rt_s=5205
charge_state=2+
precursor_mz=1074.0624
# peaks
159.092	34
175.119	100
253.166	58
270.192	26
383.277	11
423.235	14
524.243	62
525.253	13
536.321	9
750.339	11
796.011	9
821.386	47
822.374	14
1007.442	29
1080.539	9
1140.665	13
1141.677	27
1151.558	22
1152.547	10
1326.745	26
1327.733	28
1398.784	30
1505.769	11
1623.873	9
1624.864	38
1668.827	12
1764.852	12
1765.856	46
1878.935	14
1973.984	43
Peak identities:
- 175.119: y1 +R
- 524.243: y4 +GYE
- 750.339: y6 +PE
- 821.386: y7 +A
- 1007.442: y9 +GE
- 1764.852: y16
- 270.192: b2 +IR
- 383.277: b3 +I
- 1140.665: b10
- 1326.745: b12 +GE
- 1623.873: b15 +APE
- 253.166: b2-NH3
Call: IRIPGLTFLEGEAPEGYER, 90%
Monoisotopic mass: 2146.1059 Da | Intensity explained: 51% | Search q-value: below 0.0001 | Source protein: DNA-directed RNA polymerase subunit beta' (rpoC, A0AAJ5VCT3) | Position in protein: 625-643 | Measured neutral mass: 2146.110 Da

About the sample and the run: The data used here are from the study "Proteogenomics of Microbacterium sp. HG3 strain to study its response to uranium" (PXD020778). Species of origin: Microbacterium sp. Proteins were subjected to digestion with trypsin. Instrument used: Q Exactive HF.